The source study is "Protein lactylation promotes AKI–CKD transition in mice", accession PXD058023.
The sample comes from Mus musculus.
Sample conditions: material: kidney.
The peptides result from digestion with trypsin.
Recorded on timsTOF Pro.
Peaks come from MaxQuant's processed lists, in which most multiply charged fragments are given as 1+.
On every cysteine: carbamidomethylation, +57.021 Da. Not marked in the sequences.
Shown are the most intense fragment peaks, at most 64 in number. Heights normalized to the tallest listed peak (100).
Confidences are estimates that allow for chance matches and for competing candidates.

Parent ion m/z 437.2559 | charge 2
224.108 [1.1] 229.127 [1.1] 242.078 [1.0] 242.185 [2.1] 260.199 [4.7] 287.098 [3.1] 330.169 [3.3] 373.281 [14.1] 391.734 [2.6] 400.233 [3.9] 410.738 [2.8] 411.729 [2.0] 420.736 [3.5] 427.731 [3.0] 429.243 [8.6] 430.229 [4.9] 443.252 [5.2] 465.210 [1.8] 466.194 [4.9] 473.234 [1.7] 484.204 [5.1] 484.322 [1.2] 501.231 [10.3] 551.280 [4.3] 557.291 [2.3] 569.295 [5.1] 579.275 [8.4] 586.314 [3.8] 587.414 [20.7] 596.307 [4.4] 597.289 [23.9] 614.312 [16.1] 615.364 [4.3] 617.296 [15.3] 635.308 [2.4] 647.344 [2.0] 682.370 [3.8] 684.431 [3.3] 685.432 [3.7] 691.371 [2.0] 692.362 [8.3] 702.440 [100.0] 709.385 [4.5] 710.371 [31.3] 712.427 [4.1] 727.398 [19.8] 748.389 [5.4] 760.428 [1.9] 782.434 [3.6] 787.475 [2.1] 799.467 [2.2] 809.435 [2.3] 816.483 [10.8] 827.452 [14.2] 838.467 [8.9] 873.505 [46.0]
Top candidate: GNDK(+86.04)LIK, fairly high, 90%
Modifications: hydroxyisobutyrylation on K4
Formula: C38H68N10O13
Theoretical neutral mass: 872.4967 Da
Explained intensity: 69%
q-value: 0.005
Taxon: Mus musculus
Order taken from the database: none
Matched peaks:
702.440  y5
873.505  p
710.371  b6-NH3
597.289  b5-NH3
587.414  y4
727.398  b6
614.312  b5
373.281  y3
816.483  y6
501.231  b4
443.252  internal DK(+86.04)L
484.204  b4-NH3
260.199  y2
709.385  b6-H2O
596.307  b5-H2O
400.233  y6-NH3++
684.431  y5-H2O
287.098  b3
557.291  internal NDK(+86.04)L
242.185  y2-H2O
473.234  a4